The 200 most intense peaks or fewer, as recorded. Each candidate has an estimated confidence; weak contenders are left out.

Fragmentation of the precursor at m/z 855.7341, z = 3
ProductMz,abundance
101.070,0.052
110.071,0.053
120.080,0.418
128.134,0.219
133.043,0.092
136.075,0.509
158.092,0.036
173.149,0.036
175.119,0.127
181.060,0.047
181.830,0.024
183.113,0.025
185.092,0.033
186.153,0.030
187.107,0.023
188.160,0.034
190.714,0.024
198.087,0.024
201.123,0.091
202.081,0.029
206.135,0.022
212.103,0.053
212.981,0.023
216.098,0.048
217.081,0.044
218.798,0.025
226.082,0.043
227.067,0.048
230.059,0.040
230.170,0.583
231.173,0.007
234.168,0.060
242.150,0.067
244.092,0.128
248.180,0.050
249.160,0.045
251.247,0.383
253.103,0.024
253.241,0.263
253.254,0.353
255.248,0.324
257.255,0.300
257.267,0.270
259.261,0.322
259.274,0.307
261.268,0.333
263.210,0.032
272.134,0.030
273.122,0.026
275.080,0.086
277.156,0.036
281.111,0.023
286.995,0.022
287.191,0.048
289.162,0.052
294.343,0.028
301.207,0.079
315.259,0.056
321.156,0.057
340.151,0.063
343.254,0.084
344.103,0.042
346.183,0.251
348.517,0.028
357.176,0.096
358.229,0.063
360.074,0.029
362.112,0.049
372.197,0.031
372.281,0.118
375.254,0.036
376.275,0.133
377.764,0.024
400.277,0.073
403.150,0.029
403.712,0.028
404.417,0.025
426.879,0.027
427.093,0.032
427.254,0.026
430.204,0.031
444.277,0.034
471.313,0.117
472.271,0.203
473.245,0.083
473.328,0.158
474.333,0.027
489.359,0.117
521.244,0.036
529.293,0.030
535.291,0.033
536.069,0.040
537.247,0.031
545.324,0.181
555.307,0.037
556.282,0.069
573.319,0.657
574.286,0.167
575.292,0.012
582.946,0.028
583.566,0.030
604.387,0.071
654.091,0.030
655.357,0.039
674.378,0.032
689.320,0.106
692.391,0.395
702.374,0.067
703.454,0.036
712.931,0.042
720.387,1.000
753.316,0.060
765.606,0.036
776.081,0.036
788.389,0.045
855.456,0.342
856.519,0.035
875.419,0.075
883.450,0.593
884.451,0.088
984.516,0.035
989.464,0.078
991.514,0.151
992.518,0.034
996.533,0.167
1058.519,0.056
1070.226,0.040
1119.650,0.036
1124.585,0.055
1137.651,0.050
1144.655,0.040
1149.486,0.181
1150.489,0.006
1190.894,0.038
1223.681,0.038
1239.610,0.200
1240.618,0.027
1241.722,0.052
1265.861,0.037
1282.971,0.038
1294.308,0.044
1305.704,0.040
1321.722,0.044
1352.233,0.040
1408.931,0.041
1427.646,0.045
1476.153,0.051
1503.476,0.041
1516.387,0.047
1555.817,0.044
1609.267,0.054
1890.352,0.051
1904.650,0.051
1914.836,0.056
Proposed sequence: [+229.1629]-AGNTFYLQDIC[+57.0215]NSVDTTM[+15.9949]NR (99%)
Mods: a TMT 6/10/11-plex tag on the N-terminus, carbamidomethylation on C11 and oxidation on M18; Chemical formula: C104[13C]4H170N29[15N]O38S2; Precursor error: -1.3 ppm; Bond coverage: 13 of 19; Protein match: VWFD domain-containing protein (MGAL_10B024026, A0A8B6HML0); Location: 653-672; Species: Mytilus galloprovincialis; Neutral mass: 2564.180 Da
Annotated peaks: 101.070 -> Imm-Q; 120.080 -> Imm-F; 128.134 -> tag reporter; 133.043 -> Imm-C(cam); 136.075 -> Imm-Y; 158.092 -> y1-NH3+; 175.119 -> y1+; 230.170 -> tag ion; 231.173 -> tag ion iso1; 272.134 -> y2-NH3+; 289.162 -> y2+; 301.207 -> b1+; 344.103 -> int C[+57.0215]NS-H2O; 357.176 -> int LQD; 358.229 -> b2+; 362.112 -> int C[+57.0215]NS; 372.197 -> y3-CH4SO+; 444.277 -> a3+; 472.271 -> b3+; 473.245 -> y4-CH4SO+; 537.247 -> y4+; 545.324 -> a4+; 555.307 -> b4-H2O+; 573.319 -> b4+; 689.320 -> y6-CH4SO+; 692.391 -> a5+; 702.374 -> b5-H2O+; 720.387 -> b5+; 753.316 -> y6+; 788.389 -> y7-CH4SO+; 855.456 -> a6+; 875.419 -> y8-CH4SO+; 883.450 -> b6+; 884.451 -> b6+ iso1; 989.464 -> y9-CH4SO+; 996.533 -> b7+; 1124.585 -> b8+; 1149.486 -> y10-CH4SO+; 1150.489 -> y10-CH4SO+ iso1; 1239.610 -> b9+; 1240.618 -> b9+ iso1

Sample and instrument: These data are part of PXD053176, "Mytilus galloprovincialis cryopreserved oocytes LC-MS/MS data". Source species: Mytilus galloprovincialis. Recorded for this sample: material: oocytes; multiplexed conditions: seawater control, DMSO 1.5 M, ethylene glycol 1.5 M, each cryoprotectant with flash freezing or monitored slow freezing; fraction: 5. Digest: trypsin. Instrument | LTQ Orbitrap Elite.